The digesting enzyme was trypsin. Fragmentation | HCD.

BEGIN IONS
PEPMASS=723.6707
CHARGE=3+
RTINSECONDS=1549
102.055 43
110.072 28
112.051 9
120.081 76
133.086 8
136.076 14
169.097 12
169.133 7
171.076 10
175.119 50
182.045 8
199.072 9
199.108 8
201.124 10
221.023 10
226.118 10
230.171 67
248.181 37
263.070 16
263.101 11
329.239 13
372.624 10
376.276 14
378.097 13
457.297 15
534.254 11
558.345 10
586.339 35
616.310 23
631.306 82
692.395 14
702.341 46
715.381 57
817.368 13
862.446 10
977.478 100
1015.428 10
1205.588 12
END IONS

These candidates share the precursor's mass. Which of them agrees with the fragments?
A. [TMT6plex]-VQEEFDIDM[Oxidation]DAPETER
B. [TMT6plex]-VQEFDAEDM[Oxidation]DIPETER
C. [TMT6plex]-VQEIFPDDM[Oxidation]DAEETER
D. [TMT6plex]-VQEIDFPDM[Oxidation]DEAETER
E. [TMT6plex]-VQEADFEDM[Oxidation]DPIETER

Answer: A

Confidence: 99%
Marked peaks:
102.055 → imm(E)
120.081 → imm(F)
169.097 → AP internal
175.119 → y1
230.171 → tag ion
263.070 → DM[Oxidation] internal
263.101 → FD internal
329.239 → b1
378.097 → DM[Oxidation]D internal
457.297 → b2
534.254 → y4
558.345 → a3
586.339 → b3
631.306 → y5
702.341 → y6
715.381 → b4
817.368 → y7
862.446 → b5
977.478 → b6
1015.428 → y9-CH4SO
1205.588 → b8